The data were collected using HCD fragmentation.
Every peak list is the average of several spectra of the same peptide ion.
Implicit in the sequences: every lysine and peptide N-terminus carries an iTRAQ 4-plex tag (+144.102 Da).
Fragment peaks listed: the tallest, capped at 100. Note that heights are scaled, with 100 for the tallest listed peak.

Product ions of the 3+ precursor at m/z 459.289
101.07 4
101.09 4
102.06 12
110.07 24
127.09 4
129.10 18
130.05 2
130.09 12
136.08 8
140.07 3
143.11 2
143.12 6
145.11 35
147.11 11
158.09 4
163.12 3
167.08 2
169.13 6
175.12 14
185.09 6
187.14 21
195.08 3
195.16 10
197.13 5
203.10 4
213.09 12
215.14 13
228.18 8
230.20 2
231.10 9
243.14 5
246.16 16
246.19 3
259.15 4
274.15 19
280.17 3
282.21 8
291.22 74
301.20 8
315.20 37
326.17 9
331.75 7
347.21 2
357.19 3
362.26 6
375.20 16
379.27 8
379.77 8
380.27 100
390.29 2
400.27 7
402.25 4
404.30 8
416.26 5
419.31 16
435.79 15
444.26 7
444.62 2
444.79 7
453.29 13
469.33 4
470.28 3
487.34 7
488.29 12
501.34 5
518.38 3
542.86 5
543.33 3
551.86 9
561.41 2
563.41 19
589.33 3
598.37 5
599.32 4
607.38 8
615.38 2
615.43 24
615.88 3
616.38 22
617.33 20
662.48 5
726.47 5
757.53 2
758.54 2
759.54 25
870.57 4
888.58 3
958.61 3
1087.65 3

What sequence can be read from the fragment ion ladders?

Since the precursor at m/z 459.289 has charge 3+, its neutral mass is 1374.845 Da.

Series: y; read from: C-terminus; start: water plus a proton (19.018):
y1 291.22: +272.20 = K(+144.10)
y2 563.41: +272.19 = K(+144.10)
y3 662.48: +99.07 = V
y4 759.54: +97.06 = P
y5 888.58: +129.04 = E
Remainder from the last y ion to MH+: 487.27 = unidentified residues

b series, N-terminal residue first, counted from a proton (1.007):
b1 274.15: +273.14 = E with the terminal +144.10
b2 375.20: +101.05 = T
b3 488.29: +113.09 = L/I
b4 617.33: +129.04 = E

ETLEPVKK, calculated mass 1374.845 Da, is the peptide that was matched. The steps do not tell L from I, so the letters chosen there are not shown by the ladders.

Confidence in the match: firm, 99%
Matched peaks: 102.06: Imm-E; 145.11: whole tag; 169.13: int(PV-CO); 187.14: int(TL-CO); 197.13: int(PV); 215.14: int(TL); 243.14: int(LE); 246.16: a1; 274.15: b1; 282.21: y2++; 291.22: y1; 326.17: int(EPV); 331.75: y3++; 347.21: a2; 357.19: b2-H2O; 375.20: b2; 380.27: y4++; 435.79: y5-H2O++; 444.79: y5++; 453.29: prec-H2O+++; 469.33: int(PVK); 470.28: b3-H2O; 488.29: b3; 501.34: y6++; 542.86: y7-H2O++; 543.33: b7++; 551.86: y7++; 563.41: y2; 589.33: a4; 598.37: int(EPVK); 599.32: b4-H2O; 617.33: b4; 662.48: y3; 759.54: y4; 870.57: y5-H2O; 888.58: y5